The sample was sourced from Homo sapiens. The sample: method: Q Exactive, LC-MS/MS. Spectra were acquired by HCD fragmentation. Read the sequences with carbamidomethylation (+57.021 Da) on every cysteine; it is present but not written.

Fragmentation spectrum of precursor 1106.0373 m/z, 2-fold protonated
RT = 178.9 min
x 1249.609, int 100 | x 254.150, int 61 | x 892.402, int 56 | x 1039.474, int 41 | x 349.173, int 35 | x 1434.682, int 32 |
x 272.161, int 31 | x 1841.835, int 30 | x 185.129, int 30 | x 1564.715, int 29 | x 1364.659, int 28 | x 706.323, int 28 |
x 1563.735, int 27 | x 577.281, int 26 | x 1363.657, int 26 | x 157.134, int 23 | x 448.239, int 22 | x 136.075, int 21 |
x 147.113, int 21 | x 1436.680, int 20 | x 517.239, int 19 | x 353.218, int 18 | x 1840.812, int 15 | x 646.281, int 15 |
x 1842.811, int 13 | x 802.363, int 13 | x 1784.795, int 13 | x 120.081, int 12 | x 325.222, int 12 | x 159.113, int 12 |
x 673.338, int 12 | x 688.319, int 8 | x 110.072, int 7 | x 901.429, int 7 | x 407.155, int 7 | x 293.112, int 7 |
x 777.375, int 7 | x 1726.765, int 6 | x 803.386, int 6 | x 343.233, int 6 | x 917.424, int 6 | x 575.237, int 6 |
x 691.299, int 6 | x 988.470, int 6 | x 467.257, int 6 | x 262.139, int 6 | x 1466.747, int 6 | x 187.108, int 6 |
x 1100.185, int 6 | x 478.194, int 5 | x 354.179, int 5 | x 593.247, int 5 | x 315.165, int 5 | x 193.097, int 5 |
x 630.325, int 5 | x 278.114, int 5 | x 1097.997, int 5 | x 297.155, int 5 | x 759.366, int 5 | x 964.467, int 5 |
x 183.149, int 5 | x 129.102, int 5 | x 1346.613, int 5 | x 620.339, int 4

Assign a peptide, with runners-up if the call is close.
1) ALSVGGYEANPIFWEEVSDK (prob. 99%)

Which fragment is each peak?
147.113 → y1
262.139 → y2
349.173 → y3
448.239 → y4
577.281 → y5
706.323 → y6
892.402 → y7
1039.474 → y8
1249.609 → y10
1363.657 → y11
1434.682 → y12
1563.735 → y13
1726.765 → y14
1840.812 → y16
185.129 → b2
272.161 → b3
777.375 → b8
129.102 → y1-H2O
688.319 → y6-H2O
1346.613 → y11-NH3
254.150 → b3-H2O
353.218 → b4-H2O
467.257 → b6-H2O
630.325 → b7-H2O
759.366 → b8-H2O
157.134 → a2
159.113 → internal SV-CO
187.108 → internal SV
278.114 → internal GGY
293.112 → internal YE
407.155 → internal GGYE
478.194 → internal YEAN
673.338 → internal PIFWE
120.081 → Imm-F
136.075 → Imm-Y
1364.659 → y11 M+1

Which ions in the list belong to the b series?
b2, b3 and b8.